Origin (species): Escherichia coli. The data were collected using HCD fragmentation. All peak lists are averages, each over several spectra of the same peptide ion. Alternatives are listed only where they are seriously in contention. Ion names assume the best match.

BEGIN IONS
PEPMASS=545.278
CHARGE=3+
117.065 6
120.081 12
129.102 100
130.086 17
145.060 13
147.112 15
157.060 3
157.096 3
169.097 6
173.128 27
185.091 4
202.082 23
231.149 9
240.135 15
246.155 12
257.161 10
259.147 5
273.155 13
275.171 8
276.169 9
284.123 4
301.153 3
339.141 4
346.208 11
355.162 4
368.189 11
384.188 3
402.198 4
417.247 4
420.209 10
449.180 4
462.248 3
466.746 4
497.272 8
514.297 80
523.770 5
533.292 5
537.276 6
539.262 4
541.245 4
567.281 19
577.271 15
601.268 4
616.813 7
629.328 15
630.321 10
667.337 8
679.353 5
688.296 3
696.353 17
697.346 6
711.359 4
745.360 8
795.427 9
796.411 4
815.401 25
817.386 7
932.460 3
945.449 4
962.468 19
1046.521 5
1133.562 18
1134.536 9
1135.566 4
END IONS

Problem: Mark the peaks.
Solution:
m/z 117.065: a(2)
m/z 129.102: y(1)-18
m/z 130.086: y(1)-17
m/z 145.060: b(2)
m/z 147.112: y(1)
m/z 202.082: b(3)
m/z 273.155: a(4)
m/z 301.153: b(4)
m/z 339.141: SGGH internal
m/z 384.188: b(5)-18
m/z 402.198: b(5)
m/z 420.209: y(4)
m/z 466.746: y(8)^2+
m/z 523.770: y(10)^2+
m/z 533.292: y(5)
m/z 539.262: prec-18^3+
m/z 567.281: y(11)^2+
m/z 616.813: y(12)^2+
m/z 667.337: y(13)^2+
m/z 696.353: y(6)
m/z 697.346: y(6) isotope
m/z 795.427: y(7)
m/z 1046.521: y(10)
m/z 1133.562: y(11)

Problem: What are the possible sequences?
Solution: SGGVTVSGGHVYIGSEK
Certainty: secure